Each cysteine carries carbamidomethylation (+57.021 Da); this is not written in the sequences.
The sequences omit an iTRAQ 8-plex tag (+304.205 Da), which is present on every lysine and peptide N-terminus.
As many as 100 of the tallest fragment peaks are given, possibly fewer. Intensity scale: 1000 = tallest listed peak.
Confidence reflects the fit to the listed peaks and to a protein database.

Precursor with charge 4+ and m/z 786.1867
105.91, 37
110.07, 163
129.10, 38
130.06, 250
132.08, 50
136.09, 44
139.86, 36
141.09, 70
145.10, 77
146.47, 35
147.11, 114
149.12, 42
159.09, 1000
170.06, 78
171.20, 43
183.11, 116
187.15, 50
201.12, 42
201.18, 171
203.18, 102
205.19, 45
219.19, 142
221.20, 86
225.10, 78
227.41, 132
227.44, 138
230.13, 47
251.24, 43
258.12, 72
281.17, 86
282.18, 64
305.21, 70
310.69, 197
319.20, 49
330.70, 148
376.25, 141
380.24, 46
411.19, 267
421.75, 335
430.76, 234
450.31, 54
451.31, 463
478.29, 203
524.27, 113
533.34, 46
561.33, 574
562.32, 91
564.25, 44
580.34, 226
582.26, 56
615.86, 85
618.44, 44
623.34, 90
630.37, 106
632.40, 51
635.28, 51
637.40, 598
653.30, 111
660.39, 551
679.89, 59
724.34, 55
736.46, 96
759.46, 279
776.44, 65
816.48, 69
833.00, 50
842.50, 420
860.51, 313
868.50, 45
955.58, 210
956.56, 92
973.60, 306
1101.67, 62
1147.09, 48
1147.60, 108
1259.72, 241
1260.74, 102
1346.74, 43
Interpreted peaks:
451.31 y1
637.40 y2
319.20 y2++
736.46 y3
1259.72 y8
630.37 y8++
1346.74 y9
376.25 b1
561.33 b3
660.39 b4
759.46 b5
860.51 b6
973.60 b7
1147.09 b21++
310.69 y2-NH3++
842.50 b6-H2O
955.58 b7-H2O
956.56 b7-NH3
533.34 a3
632.40 a4
225.10 internal-HS
230.13 internal-WA-CO
258.12 internal-WA
524.27 internal-PPTDL
623.34 internal-PPTDLV
110.07 H immonium
159.09 W immonium
305.21 cleaved tag
Possible identities:
* AGQVVTIWAAGAGATHSPPTDLVWK 99%
Modified residues: only the fixed ones | Elemental formula: C130[13C]14H225N37[15N]2O39 | Error: -1.8 ppm | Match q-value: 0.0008 | Neutral mass: 3140.718 Da | Order not fixed by the main ion series: G2-Q3, W8-H16, P18-D21

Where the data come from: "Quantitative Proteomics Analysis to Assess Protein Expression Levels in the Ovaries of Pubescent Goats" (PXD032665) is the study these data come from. organism=Capra hircus. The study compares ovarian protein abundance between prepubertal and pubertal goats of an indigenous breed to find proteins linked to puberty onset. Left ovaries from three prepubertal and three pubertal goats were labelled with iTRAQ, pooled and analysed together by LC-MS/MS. Conditions of this sample: strain: Anhui white goat; material: ovary; itraq mix: prepubertal and pubertal ovaries. Digested with trypsin. The instrument was Q Exactive HF.